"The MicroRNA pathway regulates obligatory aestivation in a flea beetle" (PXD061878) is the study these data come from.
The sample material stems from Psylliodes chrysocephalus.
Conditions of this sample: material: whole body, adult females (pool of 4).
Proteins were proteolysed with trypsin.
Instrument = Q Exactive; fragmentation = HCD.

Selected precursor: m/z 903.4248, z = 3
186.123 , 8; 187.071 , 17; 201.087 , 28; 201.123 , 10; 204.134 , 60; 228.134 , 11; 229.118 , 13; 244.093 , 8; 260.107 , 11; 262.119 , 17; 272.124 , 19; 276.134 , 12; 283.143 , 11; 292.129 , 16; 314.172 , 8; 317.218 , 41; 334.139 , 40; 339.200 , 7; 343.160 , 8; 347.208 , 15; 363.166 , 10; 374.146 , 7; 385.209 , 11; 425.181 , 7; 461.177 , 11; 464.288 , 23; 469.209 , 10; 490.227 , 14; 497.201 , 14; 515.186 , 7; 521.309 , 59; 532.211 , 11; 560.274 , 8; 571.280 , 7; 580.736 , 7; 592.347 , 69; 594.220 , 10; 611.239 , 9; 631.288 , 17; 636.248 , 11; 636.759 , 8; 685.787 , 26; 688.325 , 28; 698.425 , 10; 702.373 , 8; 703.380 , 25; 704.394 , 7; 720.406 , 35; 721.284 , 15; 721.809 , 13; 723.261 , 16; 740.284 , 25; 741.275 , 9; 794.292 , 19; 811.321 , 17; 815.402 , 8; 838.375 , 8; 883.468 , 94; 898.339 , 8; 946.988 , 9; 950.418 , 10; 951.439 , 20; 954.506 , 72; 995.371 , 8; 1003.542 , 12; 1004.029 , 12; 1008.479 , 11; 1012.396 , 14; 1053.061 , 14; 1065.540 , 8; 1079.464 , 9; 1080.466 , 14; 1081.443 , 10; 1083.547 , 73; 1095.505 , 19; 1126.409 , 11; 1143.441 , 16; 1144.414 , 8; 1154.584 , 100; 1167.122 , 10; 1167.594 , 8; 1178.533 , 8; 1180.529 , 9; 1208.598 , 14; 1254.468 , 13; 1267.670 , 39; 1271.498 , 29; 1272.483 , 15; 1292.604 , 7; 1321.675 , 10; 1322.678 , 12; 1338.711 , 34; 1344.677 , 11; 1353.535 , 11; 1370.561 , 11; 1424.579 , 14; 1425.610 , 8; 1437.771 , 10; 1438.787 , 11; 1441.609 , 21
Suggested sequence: GEFYNEASNMQVAIAEAYQAGFLGK
P(correct): 99%
Molecular formula: C121H178N30O39S
Monoisotopic mass: 2707.2588 Da
Precursor error: -2.3 ppm
Explained intensity: 69%
Bonds covered: 21 of 24
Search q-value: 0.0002
Protein match: NADH dehydrogenase [ubiquinone] flavoprotein 1, mitochondrial (PSYICH_LOCUS5949, A0A9P0GCY7)
Residues: 175-199
Order not fixed by the main ion series: G1-E2, S8-N9, G24-K25
Peak identities: 204.134 is y2; 317.218 is y3; 464.288 is y4; 521.309 is y5; 592.347 is y6; 720.406 is y7; 883.468 is y8; 954.506 is y9; 1083.547 is y10; 1154.584 is y11; 1267.670 is y12; 1338.711 is y13; 1437.771 is y14; 187.071 is b2; 334.139 is b3; 497.201 is b4; 611.239 is b5; 740.284 is b6; 811.321 is b7; 1012.396 is b9; 1143.441 is b10; 1271.498 is b11; 1370.561 is b12; 1441.609 is b13; 186.123 is y2-H2O; 703.380 is y7-NH3; 1065.540 is y10-H2O; 1321.675 is y13-NH3; 594.220 is b5-NH3; 723.261 is b6-NH3; 794.292 is b7-NH3; 995.371 is b9-NH3; 1126.409 is b10-NH3; 1254.468 is b11-NH3; 1353.535 is b12-NH3; 1424.579 is b13-NH3; 469.209 is a4; 201.087 is int(EA); 228.134 is int(QV); 244.093 is int(NE); 260.107 is int(MQ); 272.124 is int(AEA); 276.134 is int(AGF); 292.129 is int(YQ); 314.172 is int(IAE); 363.166 is int(AYQ); 374.146 is int(NMQ); 385.209 is int(AIAE); 425.181 is int(FYN); 1322.678 is y13-NH3 M+1
Likely also present: FGGIDIVINNASAIILSGTGETEMKR, charge 3, m/z 902.81; its peaks: 262.119 is b3; 490.227 is b5; 1008.479 is y9; 1095.505 is y10; 1208.598 is y11